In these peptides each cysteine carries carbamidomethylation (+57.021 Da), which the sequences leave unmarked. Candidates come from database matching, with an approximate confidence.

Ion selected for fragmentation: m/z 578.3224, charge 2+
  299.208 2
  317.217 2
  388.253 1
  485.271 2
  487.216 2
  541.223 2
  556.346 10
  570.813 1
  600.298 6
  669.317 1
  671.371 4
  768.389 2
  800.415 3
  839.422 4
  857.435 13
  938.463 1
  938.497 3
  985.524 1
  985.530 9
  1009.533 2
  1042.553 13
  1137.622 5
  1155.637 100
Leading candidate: LGKGEDPAAVAK, 99%
PTMs: none | Precursor error: +0.6 ppm | Cleavages seen: 10 of 11 | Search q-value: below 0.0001 | Protein's organism: Caulobacter vibrioides | Stretches of unproven order: P7-A8
Ion assignments: b3 = 299.21 | y3 = 317.22 | y4 = 388.25 | b5 = 485.27 | y6 = 556.35 | b6 = 600.30 | y7 = 671.37 | b8 = 768.39 | y8 = 800.42 | b9 = 839.42 | y9 = 857.44 | b10 = 938.50 | y10 = 985.53 | b11 = 1009.53 | y11 = 1042.55 | prec = 1155.64

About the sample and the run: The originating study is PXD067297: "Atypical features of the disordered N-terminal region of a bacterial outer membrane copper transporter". Species sampled: Caulobacter vibrioides NA1000. Experimental condition: strain: NA1000; medium: PYE. The proteins underwent trypsin digestion. Analysis was carried out on timsTOF Pro.